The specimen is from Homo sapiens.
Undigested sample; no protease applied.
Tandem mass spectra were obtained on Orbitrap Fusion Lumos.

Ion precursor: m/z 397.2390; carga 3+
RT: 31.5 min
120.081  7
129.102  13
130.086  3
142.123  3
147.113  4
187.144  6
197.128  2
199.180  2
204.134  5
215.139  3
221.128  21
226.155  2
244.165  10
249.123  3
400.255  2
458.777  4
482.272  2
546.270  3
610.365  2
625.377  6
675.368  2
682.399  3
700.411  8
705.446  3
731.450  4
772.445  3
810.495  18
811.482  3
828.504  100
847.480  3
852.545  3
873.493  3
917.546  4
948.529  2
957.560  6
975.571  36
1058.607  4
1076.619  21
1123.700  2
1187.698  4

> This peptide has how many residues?
Length: 11 residues.

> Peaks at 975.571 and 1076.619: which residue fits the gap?
Spacing 101.048 -> threonine (T), residue mass 101.048.

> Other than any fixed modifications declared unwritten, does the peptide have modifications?
No modifications to list.

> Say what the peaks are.
147.113 y1 +K
204.134 y2 +G
731.450 y7
828.504 y8 +P
975.571 y9 +F
1076.619 y10 +T
215.139 b2 +IT
129.102 y1-H2O
130.086 y1-NH3
810.495 y8-H2O
811.482 y8-NH3
957.560 y9-H2O
1058.607 y10-H2O
197.128 b2-H2O
187.144 a2
221.128 int TF-CO
249.123 int TF
625.377 int PVRSGK
120.081 imm F

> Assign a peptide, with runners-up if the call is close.
ITFPVRSGKGK - confident, 99%

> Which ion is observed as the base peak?
m/z 828.504 is due to y8, that is, the last 8 residues (PVRSGKGK), charge 1+.